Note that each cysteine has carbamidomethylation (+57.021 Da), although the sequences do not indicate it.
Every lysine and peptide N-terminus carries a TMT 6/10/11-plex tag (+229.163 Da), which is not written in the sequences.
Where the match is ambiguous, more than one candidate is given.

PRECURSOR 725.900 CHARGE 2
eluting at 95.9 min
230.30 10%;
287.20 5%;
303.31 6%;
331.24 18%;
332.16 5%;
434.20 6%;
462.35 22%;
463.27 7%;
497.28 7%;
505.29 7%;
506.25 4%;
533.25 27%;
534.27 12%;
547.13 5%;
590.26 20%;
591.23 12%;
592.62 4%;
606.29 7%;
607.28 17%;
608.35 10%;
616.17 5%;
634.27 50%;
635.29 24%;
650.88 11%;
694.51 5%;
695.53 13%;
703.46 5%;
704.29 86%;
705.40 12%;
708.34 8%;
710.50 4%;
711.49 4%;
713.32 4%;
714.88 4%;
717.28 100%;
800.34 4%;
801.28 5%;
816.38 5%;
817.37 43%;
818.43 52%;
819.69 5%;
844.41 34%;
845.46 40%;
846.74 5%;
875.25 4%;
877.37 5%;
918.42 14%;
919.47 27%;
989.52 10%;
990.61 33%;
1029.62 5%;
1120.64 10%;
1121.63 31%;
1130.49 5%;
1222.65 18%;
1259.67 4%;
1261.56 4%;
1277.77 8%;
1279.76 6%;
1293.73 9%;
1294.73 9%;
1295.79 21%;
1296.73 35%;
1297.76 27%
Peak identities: {"a1": 303.31, "b1": 331.24, "a2": 434.20, "b2": 462.35, "b2 13C": 463.27, "a3": 505.29, "b3": 533.25, "b3 13C": 534.27, "y5-NH3": 590.26, "a4": 606.29, "y5": 607.28, "b4-H2O": 616.17, "b4": 634.27, "b4 13C": 635.29, "b5-H2O": 713.32, "precursor-H2O^2": 717.28, "y7-NH3": 800.34, "a6": 816.38, "y7": 817.37, "b6": 844.41, "y8": 918.42, "y9": 989.52, "y10": 1120.64}
Call: TMATPLPSTFR
How sure: 0.99
Modifications: only the fixed ones
Molecular formula: C62[13C]4H108N15[15N]O18S
Calculated mass: 1449.7853 Da
Bond coverage: 5 of 10
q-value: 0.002
Source protein: S-adenosyl-L-methionine-dependent methyltransferases superfamily protein (PAPYR_4433, A0ABQ8UN05)
Position in protein: 78-88
Protein's organism: Paratrimastix pyriformis
Observed mass: 1449.785 Da

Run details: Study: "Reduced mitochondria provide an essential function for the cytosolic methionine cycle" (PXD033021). The sample derives from Paratrimastix pyriformis. Recorded for this sample: material: cells; tmt channels: differential centrifugation subcellular fractions (LOPIT). The protease here was trypsin. The mass spectrometer used was Orbitrap Fusion, with CID as the fragmentation method. Fragment tolerance: 0.5 m/z.